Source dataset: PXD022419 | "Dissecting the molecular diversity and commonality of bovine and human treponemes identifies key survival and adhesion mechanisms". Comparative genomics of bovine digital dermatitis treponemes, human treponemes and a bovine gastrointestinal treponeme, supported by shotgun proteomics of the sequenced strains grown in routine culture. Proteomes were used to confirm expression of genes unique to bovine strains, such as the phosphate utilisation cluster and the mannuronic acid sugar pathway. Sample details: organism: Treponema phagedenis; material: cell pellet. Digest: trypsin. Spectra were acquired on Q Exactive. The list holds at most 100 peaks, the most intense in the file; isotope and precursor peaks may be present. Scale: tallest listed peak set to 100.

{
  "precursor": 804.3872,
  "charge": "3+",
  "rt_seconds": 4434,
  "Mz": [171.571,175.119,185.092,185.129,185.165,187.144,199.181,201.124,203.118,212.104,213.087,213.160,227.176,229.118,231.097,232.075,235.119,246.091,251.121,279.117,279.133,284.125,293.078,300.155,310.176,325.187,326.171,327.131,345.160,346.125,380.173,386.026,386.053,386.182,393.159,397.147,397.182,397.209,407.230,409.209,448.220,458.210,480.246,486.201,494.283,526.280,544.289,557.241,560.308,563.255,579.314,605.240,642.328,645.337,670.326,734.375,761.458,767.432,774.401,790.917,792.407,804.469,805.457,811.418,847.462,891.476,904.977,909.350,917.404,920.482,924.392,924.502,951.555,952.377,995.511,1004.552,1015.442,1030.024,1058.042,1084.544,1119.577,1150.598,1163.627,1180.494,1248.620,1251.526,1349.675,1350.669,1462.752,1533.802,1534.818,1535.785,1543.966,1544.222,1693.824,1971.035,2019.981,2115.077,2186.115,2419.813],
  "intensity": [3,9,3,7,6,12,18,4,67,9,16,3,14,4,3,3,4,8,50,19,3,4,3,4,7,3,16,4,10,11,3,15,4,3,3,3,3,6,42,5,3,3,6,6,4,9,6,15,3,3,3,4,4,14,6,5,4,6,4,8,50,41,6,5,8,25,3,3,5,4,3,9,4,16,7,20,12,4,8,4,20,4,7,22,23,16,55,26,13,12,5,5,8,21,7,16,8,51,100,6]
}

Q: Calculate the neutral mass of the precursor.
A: 2410.140 Da [(m/z − 1.00728) × 3].

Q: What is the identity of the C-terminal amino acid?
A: It is lysine (K).

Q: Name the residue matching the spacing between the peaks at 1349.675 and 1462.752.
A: Spacing 113.077 -> leucine or isoleucine (L/I), residue mass 113.084.

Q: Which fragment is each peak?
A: y2 +YK at 310.176, y3 +P at 407.230, y4 +H at 544.289, y5 +T at 645.337, y6 +F at 792.407, y7 +V at 891.476, y8 +L at 1004.552, y9 +D at 1119.577, y10 +E at 1248.620, y11 +T at 1349.675, y12 +I at 1462.752, y13 +A at 1533.802, y14 +C(cam) at 1693.824, b2 +FM at 279.117, b3 +N at 393.159, b5 +PD at 605.240, y4-H2O at 526.280, y6-H2O at 774.401, a2 at 251.121, int. PDL at 326.171, int. NPD at 327.131, int. LC(cam)A at 345.160, int. TED at 346.125, int. FTH at 386.182, int. PDLC(cam) at 486.201, int. PDLC(cam)A at 557.241, int. PDLC(cam)AI at 670.326, y11 M+1 at 1350.669, y13 M+1 at 1534.818

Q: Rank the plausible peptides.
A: FMNPDLC(cam)AITEDLVFTHPYK
Posterior probability: 0.99
Alternatives: none in contention

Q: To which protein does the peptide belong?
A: S-methyl-5-thioribose kinase (mtnK, A0A0B7GTS0, Treponema phagedenis), residues 163 to 182.

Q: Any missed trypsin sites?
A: None present.

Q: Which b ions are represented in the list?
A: b2, b3 and b5.

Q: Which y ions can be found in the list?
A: y2, y3, y4, y5, y6, y7, y8, y9, y10, y11, y12, y13 and y14.